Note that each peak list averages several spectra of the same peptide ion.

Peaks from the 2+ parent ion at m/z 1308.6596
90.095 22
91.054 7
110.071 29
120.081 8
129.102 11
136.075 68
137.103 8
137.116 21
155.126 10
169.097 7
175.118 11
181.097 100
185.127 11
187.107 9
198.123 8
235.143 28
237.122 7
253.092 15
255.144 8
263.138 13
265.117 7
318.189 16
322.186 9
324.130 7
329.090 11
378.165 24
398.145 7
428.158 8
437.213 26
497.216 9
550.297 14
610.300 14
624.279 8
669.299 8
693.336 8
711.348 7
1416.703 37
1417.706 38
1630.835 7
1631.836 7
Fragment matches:
- y(1) +R, 175.118
- y(15), 1416.703
- y(17) +TL, 1630.835
- y(15) iso1, 1417.706
- y(17) iso1, 1631.836
Peptide candidates:
- S(cam)AIPM(cam)GCVLTLPATGSESNAGAVISR	low

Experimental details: Species sampled: Escherichia coli. Dissociation method: HCD.